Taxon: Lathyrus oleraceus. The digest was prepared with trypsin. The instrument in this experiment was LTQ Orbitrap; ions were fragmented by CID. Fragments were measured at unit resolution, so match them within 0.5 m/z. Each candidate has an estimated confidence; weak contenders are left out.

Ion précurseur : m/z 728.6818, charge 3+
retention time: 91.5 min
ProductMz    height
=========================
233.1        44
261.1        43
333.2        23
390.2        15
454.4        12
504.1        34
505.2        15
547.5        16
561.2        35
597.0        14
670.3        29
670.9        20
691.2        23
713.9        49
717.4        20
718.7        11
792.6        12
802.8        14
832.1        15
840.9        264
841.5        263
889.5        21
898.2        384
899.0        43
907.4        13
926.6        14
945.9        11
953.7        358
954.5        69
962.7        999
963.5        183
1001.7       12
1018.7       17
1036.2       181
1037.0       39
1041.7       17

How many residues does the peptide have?
19 amino acid residues.

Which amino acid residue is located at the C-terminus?
Lysine (K)

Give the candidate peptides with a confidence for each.
IFENPEDFVADRFVGDGEK
Conf.: 0.99
Alternatives: n/a

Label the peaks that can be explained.
  233.1 a2
  261.1 b2
  333.2 y3
  504.1 b4
  561.2 y15³⁺
  670.3 y12²⁺
  691.2 y18³⁺
  717.4 b12²⁺
  840.9 y15²⁺
  898.2 y16²⁺
  953.7 y17-H2O²⁺ or y17-NH3²⁺
  962.7 y17²⁺
  1036.2 y18²⁺

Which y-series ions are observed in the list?
y3, y12, y15, y16, y17 and y18.

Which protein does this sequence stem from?
Allene oxide synthase (KIW84_075585, A0A9D4VU40, Pisum sativum), residues 15 to 33.

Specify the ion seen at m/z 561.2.
The peak at m/z 561.2 belongs to y15³⁺, i.e. the last 15 residues (PEDFVADRFVGDGEK), charge 3+.

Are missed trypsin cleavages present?
Yes: after R12 (1 in all).